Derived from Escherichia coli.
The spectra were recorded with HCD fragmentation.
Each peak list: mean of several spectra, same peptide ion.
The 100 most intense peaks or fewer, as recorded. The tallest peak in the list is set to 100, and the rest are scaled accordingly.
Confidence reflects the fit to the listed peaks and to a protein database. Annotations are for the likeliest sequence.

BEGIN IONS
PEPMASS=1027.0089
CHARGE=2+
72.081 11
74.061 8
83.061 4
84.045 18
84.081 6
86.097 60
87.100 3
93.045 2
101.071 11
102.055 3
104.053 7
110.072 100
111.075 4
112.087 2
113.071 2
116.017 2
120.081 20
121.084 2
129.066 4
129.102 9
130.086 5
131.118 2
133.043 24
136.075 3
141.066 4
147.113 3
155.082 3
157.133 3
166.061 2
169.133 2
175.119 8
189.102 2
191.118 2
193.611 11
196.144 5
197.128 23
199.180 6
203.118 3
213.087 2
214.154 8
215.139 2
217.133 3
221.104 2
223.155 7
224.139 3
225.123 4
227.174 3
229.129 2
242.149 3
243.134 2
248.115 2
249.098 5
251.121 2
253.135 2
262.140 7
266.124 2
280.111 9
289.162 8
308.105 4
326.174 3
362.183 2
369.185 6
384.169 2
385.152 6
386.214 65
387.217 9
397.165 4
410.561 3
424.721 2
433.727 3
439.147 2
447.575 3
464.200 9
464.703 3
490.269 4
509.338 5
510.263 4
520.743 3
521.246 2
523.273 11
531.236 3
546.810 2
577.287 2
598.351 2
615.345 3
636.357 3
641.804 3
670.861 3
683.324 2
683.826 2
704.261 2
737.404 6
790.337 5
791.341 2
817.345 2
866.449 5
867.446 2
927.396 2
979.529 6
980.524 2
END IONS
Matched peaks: 175.119 [y1 +R]; 289.162 [y3 +GG]; 386.214 [y4 +P]; 523.273 [y5 +H]; 636.357 [y6 +L]; 737.404 [y7 +T]; 866.449 [y8 +E]; 433.727 [y8^2]; 979.529 [y9 +I]; 490.269 [y9^2]; 546.810 [y10^2 +I]; 615.345 [y11^2 +H]; 242.149 [b2 +QL]; 369.185 [y4-NH3]; 424.721 [y8-H2O^2]; 670.861 [y12-NH3^2]; 224.139 [b2-H2O]; 225.123 [b2-NH3]; 384.169 [b3-H2O]; 385.152 [b3-NH3]; 531.236 [b4-H2O]; 101.071 [a1]; 214.154 [a2]; 155.082 [int PG]; 197.128 [int TL-H2O]; 199.180 [int II-CO]; 215.139 [int TL]; 227.174 [int II]; 243.134 [int IE]; 266.124 [int QH]; 280.111 [int C(cam)F-CO]; 308.105 [int C(cam)F]; 74.061 [T immonium]; 84.045 [E-H2O immonium]; 86.097 [L/I immonium]; 102.055 [E immonium]; 104.053 [M immonium]; 110.072 [H immonium]; 112.087 [R-NH3 immonium]; 120.081 [F immonium]; 133.043 [C(cam) immonium]; 87.100 [L/I immonium+i]; 111.075 [H immonium+i]; 121.084 [F immonium+i]; 387.217 [y4+i]; 867.446 [y8+i]; 980.524 [y9+i]
Candidate: QLC(cam)FM(ox)QHIIETLHPGGR [95%]
Formula: C89H141N27O25S2
Cleavages seen: 11 of 16
Organism: Escherichia coli
Stretches of unproven order: Q1-L2, C3-Q6